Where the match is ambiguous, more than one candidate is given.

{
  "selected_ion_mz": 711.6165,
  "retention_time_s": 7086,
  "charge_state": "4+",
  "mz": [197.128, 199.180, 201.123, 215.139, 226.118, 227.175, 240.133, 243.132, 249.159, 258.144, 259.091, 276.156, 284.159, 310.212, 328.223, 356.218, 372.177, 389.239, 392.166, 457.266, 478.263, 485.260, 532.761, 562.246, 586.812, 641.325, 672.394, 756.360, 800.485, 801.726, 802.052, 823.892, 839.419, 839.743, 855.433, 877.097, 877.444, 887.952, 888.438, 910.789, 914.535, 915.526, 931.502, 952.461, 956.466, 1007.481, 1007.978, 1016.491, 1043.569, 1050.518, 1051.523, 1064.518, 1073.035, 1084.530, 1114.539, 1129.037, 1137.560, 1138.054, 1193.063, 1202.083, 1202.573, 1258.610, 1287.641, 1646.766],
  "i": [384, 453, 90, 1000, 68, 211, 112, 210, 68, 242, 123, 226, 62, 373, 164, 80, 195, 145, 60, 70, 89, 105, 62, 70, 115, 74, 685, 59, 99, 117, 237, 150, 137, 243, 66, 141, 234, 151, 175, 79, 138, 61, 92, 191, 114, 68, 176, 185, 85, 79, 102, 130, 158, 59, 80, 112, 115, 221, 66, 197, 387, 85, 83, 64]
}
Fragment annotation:
y2 +EK: 276.156
y3 +I: 389.239
y6 +PSV: 672.394
y7 +K: 800.485
y8 +N: 914.535
y9 +E: 1043.569
y10++ +E: 586.812
y11 +D: 1287.641
y14 +TEE: 1646.766
y14++: 823.892
y15++ +K: 887.952
y16++ +E: 952.461
y17++ +Q: 1016.491
y18++ +L: 1073.035
y19++ +E: 1137.560
y20++ +E: 1202.083
y20+++: 801.726
y21++ +L: 1258.610
y21+++: 839.419
y22+++ +L: 877.097
y23+++ +T: 910.789
b2 +IT: 215.139
b3 +L: 328.223
y2-H2O: 258.144
y17-H2O++: 1007.481
y17-NH3++: 1007.978
y18-NH3++: 1064.518
y19-NH3++: 1129.037
y20-H2O++: 1193.063
b2-H2O: 197.128
b3-H2O: 310.212
b16-H2O++: 956.466
int. LL-CO: 199.180
int. LL: 227.175
int. EE: 259.091
int. PSV: 284.159
int. LLE: 356.218
int. LEE: 372.177
int. TLLE: 457.266
int. LLEE: 485.260
y19++ M+1: 1138.054
Candidates, best first:
1. ITLLEELQEKTEEDEENKPSVIEK, firm
Modified residues: none | Error: +1.2 ppm | Share of listed intensity explained: 73% | Bonds covered: 18 of 23 | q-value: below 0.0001

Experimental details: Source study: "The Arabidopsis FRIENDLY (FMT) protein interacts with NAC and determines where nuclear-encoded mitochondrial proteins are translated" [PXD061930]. Organism(s): Arabidopsis thaliana. Experimental condition: material: seedlings; time: 8 days growth, 6 h biotin labelling; medium: liquid medium; extract: streptavidin-purified biotinylated proteins, on-bead trypsin digest. The proteins were cleaved with trypsin. The mass spectrometer used for acquisition was Q Exactive Plus.